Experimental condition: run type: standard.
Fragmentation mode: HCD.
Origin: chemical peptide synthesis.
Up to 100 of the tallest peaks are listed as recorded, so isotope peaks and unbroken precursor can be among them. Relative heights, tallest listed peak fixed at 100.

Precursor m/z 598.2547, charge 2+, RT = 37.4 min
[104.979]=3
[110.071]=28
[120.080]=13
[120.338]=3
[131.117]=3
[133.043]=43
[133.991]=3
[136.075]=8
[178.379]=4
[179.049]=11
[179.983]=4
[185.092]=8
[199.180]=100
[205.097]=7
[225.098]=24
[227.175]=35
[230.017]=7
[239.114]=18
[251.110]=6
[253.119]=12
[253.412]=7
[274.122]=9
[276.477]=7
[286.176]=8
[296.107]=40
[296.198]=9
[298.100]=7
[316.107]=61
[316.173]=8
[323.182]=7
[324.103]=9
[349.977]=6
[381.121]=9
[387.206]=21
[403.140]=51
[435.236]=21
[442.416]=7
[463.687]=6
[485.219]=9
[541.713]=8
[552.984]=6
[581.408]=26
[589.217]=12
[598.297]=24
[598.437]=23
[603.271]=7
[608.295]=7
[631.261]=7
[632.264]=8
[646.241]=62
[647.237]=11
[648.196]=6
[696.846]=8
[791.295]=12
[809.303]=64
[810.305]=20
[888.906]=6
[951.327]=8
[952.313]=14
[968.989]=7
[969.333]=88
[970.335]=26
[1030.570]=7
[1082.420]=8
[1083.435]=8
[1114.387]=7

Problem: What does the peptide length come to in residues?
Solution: Residues: 9.

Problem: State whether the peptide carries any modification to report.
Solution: Yes (carbamidomethylation on C3 and carbamidomethylation on C9).

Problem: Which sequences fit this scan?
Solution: LLC[Carbamidomethyl]YGWSHC[Carbamidomethyl] - confident

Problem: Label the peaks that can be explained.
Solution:
  110.071 Imm-H
  133.043 Imm-C(cam)
  136.075 Imm-Y
  179.049 y1
  199.180 a2
  225.098 SH internal
  227.175 b2
  274.122 LC[Carbamidomethyl] internal
  296.107 C[Carbamidomethyl]Y-CO internal
  298.100 y2-H2O
  316.107 y2
  324.103 C[Carbamidomethyl]Y internal
  381.121 C[Carbamidomethyl]YG internal
  387.206 b3
  403.140 y3
  541.713 y8++
  589.217 y4
  646.241 y5
  791.295 y6-H2O
  809.303 y6
  810.305 y6 iso1
  951.327 y7-H2O
  969.333 y7
  970.335 y7 iso1
  1082.420 y8

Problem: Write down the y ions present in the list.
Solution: y1, y2, y3, y4, y5, y6, y7 and y8.

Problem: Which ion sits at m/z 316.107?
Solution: m/z 316.107: y2, the last 2 residues (HC), charge 1+.

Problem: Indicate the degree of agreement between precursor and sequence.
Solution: The theoretical m/z is 598.2548, which gives an error of -0.2 ppm.